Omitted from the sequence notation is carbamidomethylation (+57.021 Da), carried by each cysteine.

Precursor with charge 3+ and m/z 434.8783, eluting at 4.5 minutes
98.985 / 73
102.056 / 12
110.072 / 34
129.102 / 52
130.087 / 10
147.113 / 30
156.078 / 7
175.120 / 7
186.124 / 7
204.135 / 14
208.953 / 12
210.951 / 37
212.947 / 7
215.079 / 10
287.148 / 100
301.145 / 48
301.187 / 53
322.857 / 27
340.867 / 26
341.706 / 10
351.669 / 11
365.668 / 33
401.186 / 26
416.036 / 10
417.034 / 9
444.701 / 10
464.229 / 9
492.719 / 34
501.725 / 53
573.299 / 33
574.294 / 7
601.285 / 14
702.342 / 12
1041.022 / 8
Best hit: GRYSHEASNPGK (prob. 99%)
Elemental formula: C54H83N19O19 | Calculated monoisotopic mass: 1301.6113 Da | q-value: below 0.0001 | From protein: Large ribosomal subunit protein uL22 (100118206, A0A7M7HJN3) | Protein positions: 2-13 | Species: Nasonia vitripennis | Precursor neutral mass: 1301.613 Da
Explained peaks:
102.056 → immonium E
110.072 → immonium H
129.102 → y(1)-H2O
130.087 → y(1)-NH3
147.113 → y(1)
186.124 → y(2)-H2O
204.135 → y(2)
301.145 → b(5)²⁺
301.187 → y(3)
365.668 → b(6)²⁺
401.186 → b(7)²⁺
444.701 → b(8)²⁺
464.229 → b(4)
492.719 → b(9)-H2O²⁺
501.725 → b(9)²⁺
573.299 → y(6)
601.285 → b(5)
702.342 → y(7)

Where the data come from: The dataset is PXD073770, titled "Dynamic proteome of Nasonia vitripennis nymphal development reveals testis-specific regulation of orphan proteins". Sample organism: Nasonia vitripennis. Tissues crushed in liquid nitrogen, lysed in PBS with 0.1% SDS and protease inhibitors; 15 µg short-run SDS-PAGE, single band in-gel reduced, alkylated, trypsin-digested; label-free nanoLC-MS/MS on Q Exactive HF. Proteolysis: trypsin. Spectra were acquired on Q Exactive HF.